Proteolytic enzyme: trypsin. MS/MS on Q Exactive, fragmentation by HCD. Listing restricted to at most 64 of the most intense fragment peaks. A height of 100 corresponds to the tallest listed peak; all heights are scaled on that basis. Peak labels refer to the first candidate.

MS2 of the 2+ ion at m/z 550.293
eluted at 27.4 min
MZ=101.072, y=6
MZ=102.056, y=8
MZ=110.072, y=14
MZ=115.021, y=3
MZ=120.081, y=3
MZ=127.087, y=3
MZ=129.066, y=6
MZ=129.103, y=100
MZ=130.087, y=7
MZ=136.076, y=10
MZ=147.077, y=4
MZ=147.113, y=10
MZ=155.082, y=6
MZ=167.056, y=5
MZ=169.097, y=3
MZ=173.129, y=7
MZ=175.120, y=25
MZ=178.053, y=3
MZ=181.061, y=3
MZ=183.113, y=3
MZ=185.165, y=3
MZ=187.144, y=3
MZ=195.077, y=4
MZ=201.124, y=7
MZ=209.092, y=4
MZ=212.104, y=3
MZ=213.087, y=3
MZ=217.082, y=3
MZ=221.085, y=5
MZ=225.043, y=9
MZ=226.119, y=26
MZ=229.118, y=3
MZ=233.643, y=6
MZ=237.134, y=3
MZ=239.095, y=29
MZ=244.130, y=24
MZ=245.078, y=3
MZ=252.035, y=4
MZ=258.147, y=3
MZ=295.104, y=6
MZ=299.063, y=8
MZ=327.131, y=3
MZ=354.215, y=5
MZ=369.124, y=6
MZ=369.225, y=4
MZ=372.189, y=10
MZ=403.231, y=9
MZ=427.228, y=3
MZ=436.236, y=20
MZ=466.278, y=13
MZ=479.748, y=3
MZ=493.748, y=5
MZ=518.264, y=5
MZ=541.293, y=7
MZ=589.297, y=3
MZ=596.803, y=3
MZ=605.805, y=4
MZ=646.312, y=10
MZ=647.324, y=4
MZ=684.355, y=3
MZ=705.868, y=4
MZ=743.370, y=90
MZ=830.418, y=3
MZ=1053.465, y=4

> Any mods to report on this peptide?
No modification to report.

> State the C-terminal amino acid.
Arginine (R)

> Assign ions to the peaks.
y1	175.120
y3	403.231
y4	518.264
y5	589.297
y6	646.312
y7	743.370
y7^2+	372.189
y8^2+	436.236
y9^2+	493.748
b2	229.118
y8-18^2+	427.228
a2	201.124
precursor-18^2+	541.293
internal PGA	226.119
internal KPGA	354.215

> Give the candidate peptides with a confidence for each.
IDKPGADLDR [99%]

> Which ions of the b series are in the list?
b2.

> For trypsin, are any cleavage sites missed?
Count: 0.

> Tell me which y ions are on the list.
y1, y3, y4, y5, y6, y7, y8 and y9.